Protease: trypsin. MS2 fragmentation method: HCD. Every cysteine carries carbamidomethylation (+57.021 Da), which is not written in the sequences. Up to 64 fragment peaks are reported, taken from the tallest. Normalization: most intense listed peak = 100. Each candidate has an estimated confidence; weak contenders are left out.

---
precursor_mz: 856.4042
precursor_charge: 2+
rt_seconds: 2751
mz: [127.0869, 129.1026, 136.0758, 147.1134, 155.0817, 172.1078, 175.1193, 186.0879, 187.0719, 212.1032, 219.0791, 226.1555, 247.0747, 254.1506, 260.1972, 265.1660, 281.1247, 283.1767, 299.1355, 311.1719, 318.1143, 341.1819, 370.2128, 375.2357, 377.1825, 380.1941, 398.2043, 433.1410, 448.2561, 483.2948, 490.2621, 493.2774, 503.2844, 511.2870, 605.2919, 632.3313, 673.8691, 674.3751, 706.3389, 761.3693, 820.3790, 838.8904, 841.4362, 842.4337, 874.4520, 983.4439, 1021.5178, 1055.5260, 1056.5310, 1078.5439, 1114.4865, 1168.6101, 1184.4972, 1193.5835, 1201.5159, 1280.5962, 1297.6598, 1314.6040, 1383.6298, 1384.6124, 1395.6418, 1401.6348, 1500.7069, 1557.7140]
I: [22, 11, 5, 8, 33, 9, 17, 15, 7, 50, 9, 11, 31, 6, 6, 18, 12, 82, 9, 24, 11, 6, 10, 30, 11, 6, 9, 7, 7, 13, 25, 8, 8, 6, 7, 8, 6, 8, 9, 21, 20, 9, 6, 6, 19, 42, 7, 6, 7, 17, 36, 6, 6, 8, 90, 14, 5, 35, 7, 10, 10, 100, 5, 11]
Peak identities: 175.1193: y1 +R, 375.2357: y3 +SI, 490.2621: y4 +D, 605.2919: y5 +D, 706.3389: y6 +T, 820.3790: y7 +N, 983.4439: y8 +Y, 1114.4865: y9 +M, 1201.5159: y10 +S, 1314.6040: y11 +L, 1401.6348: y12 +S, 1500.7069: y13 +V, 1557.7140: y14 +G, 155.0817: b2 +GP, 212.1032: b3 +G, 311.1719: b4 +V, 398.2043: b5 +S, 511.2870: b6 +L, 1184.4972: y10-NH3, 1383.6298: y12-H2O, 1384.6124: y12-NH3, 380.1941: b5-H2O, 493.2774: b6-H2O, 127.0869: a2, 283.1767: a4, 483.2948: a6, 219.0791: internal SM, 254.1506: internal PGV, 341.1819: internal PGVS, 136.0758: imm(Y)
Best candidate: GPGVSLSMYNTDDSIR
Match probability: 0.99
Modified residues: none | Chemical formula: C71H114N20O27S | Calculated monoisotopic mass: 1710.7883 Da | Error: +3.2 ppm | Intensity explained: 67% | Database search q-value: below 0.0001 | Observed mass: 1710.794 Da | Order not shown by the fragments: G1-P2, S14-I15